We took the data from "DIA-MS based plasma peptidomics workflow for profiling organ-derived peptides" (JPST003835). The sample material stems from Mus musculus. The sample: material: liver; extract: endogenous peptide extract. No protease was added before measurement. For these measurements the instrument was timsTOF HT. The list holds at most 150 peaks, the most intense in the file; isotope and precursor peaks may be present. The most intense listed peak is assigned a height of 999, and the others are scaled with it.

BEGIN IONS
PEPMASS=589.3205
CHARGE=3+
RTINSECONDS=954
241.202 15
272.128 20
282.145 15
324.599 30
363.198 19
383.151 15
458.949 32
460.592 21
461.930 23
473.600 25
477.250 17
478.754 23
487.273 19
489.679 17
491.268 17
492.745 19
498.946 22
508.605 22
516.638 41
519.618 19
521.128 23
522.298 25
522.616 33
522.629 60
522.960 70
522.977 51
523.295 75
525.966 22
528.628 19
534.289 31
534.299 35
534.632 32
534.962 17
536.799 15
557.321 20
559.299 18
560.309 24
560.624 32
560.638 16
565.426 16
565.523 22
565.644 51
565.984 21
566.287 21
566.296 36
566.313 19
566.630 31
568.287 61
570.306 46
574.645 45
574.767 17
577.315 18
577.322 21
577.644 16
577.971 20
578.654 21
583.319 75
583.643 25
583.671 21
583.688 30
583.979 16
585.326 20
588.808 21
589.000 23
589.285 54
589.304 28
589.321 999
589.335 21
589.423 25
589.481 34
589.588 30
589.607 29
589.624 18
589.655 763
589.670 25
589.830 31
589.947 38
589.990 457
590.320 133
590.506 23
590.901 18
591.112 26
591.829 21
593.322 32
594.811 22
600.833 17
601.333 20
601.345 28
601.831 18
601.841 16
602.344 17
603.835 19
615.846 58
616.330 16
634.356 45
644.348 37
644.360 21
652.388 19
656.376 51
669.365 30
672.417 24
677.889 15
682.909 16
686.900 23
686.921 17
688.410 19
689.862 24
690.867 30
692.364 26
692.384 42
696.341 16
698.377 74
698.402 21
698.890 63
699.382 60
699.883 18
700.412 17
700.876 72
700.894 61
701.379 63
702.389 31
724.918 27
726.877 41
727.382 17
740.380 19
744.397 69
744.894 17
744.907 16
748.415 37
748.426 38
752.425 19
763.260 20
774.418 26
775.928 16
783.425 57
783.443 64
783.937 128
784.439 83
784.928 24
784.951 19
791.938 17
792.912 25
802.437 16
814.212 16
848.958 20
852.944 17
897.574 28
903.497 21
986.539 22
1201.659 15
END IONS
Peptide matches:
#1 AEAVQKSRTVDSKSLF, probability 0.99
Mods: none; Elemental formula: C76H128N22O26; Precursor error: +1.5 ppm; Share of listed intensity explained: 30%; From protein: Carbamoyl-phosphate synthase [ammonia], mitochondrial (Cps1, Q8C196); Order not fixed by the main ion series: S7-D11, S12-K13, L15-F16
Identified fragments: b3 272.128; y13^3 498.946; y14^3 522.629; y14^3 M+1 522.960; y14^3 M+2 523.295; y15^3 565.644; y10^2 570.306; parent-H2O^3 583.319; parent-NH3^3 583.643; parent-NH3^3 M+1 583.979; parent^3 589.321; b11^2 593.322; y11^2 634.356; y12-NH3^2 689.862; b13-NH3^2 692.364; y12^2 698.377; b13^2 700.876; b13^2 M+1 701.379; b14^2 744.397; b14^2 M+1 744.894; y14-H2O^2 774.418; y14^2 783.443; b15-H2O^2 791.938